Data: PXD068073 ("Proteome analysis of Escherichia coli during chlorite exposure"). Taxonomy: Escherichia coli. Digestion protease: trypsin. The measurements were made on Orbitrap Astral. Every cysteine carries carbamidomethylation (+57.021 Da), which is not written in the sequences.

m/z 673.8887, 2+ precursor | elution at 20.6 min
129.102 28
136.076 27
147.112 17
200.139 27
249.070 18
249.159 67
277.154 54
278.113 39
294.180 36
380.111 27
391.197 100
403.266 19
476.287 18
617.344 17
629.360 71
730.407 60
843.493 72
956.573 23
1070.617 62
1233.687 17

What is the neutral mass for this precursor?
(m/z − 1.00728) × 2 = 1345.763 Da.

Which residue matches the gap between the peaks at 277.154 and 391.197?
The spacing of 114.043 matches asparagine (N), whose residue mass is 114.043.

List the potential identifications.
IYNILTPEQKK
Probability: 0.99

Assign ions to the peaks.
391.197 is b3 | 843.493 is y7 | 629.360 is y5 | 249.159 is a2 | 1070.617 is y9 | 730.407 is y6 | 277.154 is b2 | 278.113 is YN internal | 129.102 is y1-18 | 136.076 is Y immonium | 956.573 is y8 | 403.266 is y3 | 1233.687 is y10 | 617.344 is y10^2 | 147.112 is y1

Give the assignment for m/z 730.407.
The m/z 730.407 peak is y6, meaning the last 6 residues (TPEQKK), charge 1+.

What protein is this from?
Periplasmic chaperone Spy (spy, Q8XDZ4), residues 126 to 136.